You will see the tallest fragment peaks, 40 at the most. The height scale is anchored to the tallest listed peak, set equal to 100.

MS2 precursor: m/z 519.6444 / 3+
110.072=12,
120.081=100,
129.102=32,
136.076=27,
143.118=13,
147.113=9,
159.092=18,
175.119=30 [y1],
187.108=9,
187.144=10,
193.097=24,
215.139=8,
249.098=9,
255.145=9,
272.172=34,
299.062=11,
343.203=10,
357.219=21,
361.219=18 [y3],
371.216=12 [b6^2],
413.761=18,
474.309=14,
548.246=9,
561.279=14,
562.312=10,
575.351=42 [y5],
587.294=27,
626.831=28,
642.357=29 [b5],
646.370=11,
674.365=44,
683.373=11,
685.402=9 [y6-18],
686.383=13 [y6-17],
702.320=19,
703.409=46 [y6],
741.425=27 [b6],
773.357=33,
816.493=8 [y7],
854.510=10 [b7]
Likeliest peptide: RKLEDVIQTIVSR
Reliability: very strong, 99%
Mass error: +4.3 ppm; Explained intensity: 29%; Bond coverage: 6 of 12; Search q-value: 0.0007; Protein: Type II secretion system protein E (Cthe_1339, A3DF42); Position in protein: 110-122; Taxon: Acetivibrio thermocellus

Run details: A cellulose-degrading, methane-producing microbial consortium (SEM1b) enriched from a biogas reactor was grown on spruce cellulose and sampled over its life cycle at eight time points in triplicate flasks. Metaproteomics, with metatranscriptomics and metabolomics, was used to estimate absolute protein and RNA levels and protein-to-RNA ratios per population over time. The sample: organism: SEM1b microbial consortium (Ruminiclostridium thermocellum, Coprothermobacter proteolyticus, Methanothermobacter thermautotrophicus and others); material: cells from culture; medium: spruce cellulose medium; time: 23 h. Digest: trypsin. Precursors were fragmented using HCD; instrument: Q Exactive.